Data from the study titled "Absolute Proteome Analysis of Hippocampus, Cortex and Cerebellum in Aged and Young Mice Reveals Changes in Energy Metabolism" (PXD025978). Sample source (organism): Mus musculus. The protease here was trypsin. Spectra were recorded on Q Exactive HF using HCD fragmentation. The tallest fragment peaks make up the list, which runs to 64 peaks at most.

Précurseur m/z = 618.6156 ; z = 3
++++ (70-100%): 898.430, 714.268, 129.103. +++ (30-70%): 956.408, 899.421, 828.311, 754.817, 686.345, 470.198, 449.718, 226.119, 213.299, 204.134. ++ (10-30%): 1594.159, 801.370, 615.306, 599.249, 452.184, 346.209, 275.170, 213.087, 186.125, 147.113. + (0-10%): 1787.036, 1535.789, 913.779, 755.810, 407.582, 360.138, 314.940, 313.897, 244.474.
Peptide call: (-17.03)-QRSDEDNKPDAGPDAAGK
Confidence in the match: confident
Molecular formula: C74H116N24O32
Calculated monoisotopic mass: 1852.8187 Da
Intensity explained: 80%
From protein: A-kinase anchor protein 12 (Akap12, Q9WTQ5)
Protein positions: 1467-1484
Order not fixed by the main ion series: Q1-D4, G12-D14
Matched peaks: 898.43 y10, 129.10 y1-H2O, 714.27 b6, 828.31 b7, 470.20 b4, 956.41 b8, 226.12 int. AGP, 754.82 b14++, 449.72 y10++, 686.35 y8, 204.13 y2, 346.21 y4, 801.37 y9, 213.09 int. PD, 147.11 y1, 275.17 y3, 599.25 b5, 452.18 b4-H2O, 186.13 y2-H2O, 615.31 y7